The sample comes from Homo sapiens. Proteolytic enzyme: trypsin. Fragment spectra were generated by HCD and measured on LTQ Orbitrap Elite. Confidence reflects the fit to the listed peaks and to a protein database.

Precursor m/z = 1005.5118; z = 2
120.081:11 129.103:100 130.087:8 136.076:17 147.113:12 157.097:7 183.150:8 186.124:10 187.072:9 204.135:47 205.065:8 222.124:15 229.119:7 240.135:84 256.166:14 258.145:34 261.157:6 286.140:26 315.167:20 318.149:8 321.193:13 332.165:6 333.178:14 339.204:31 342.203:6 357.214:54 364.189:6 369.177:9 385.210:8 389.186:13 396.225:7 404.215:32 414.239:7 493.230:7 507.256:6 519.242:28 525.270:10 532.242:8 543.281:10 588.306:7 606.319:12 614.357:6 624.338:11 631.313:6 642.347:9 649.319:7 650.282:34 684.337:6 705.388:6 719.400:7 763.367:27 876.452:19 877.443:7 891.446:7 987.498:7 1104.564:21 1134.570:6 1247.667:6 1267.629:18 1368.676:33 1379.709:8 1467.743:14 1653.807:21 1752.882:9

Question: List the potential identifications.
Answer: EKVGEVTYVELLMDAEGK - confident, 99%

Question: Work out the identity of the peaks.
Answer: y1-H2O = 129.103 | y1-NH3 = 130.087 | imm(Y) = 136.076 | y1 = 147.113 | int VG = 157.097 | y2-H2O = 186.124 | int GE = 187.072 | y2 = 204.135 | int EV = 229.119 | b2-H2O = 240.135 | b2 = 258.145 | int VGE = 286.140 | y3-H2O = 315.167 | y3 = 333.178 | b3-H2O = 339.204 | int VEL = 342.203 | b3 = 357.214 | int VTY = 364.189 | int VGEV = 385.210 | b4-H2O = 396.225 | y4 = 404.215 | b4 = 414.239 | int EVTY = 493.230 | y5 = 519.242 | b5-H2O = 525.270 | b5 = 543.281 | b11^2 = 624.338 | b6 = 642.347 | y6 = 650.282 | y7 = 763.367 | y8 = 876.452 | y10 = 1104.564 | b10 = 1134.570 | y11 = 1267.629 | y12 = 1368.676 | y13 = 1467.743 | y15 = 1653.807 | y16 = 1752.882

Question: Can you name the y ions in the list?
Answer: y1, y2, y3, y4, y5, y6, y7, y8, y10, y11, y12, y13, y15 and y16.

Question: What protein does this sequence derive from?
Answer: Heterogeneous nuclear ribonucleoprotein M (HNRNPM, P52272), residues 93 to 110.

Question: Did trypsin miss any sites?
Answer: Uncut after K2; total 1.

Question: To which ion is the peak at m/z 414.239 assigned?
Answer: The peak at m/z 414.239 is the ion b4, which here means the first 4 residues (EKVG), charge 1+.